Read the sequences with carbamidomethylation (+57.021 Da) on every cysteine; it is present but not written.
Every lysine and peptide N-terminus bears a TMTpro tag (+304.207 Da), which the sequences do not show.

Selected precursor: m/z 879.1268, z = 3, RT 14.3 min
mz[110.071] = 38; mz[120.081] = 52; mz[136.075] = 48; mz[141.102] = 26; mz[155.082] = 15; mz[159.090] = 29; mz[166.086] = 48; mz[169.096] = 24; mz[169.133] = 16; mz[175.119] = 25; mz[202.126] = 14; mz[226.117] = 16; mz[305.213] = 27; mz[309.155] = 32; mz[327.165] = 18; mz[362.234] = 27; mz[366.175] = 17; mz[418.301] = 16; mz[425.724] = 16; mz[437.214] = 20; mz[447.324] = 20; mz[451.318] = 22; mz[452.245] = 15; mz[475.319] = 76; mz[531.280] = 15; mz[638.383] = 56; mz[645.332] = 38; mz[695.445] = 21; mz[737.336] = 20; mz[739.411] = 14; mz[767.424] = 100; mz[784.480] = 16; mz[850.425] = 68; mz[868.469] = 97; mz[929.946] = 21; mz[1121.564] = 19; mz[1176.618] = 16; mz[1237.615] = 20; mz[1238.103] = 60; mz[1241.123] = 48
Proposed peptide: GIYETPAGTILYHAHLDIEAF, highly likely, 85%; anything else, less likely, 15%
Modifications: only the fixed ones | Theoretical neutral mass: 2634.3654 Da | Mass error: -2.6 ppm | From protein: Argininosuccinate synthase (ASS1, P00966) | Location: 280-300 | Measured neutral mass: 2634.359 Da | Residues whose order the peaks leave open: P6-A20
Peak labels: H immonium at 110.07, F immonium at 120.08, Y immonium at 136.08, int(PA-CO) at 141.10, y_1 at 166.09, int(PA) at 169.10, int(PAG) at 226.12, tag ion at 305.21, int(TPAG) at 327.17, b_1 at 362.23, int(HLD) at 366.18, int(AHLD) at 437.21, a_2 at 447.32, b_2 at 475.32, b_3 at 638.38, b_4 at 767.42, b_5 at 868.47, b_9-H2O at 1176.62

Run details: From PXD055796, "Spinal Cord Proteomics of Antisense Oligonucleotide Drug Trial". Sample from Homo sapiens. Digestion protease: trypsin. Fragment spectra were generated by HCD and measured on Orbitrap Astral.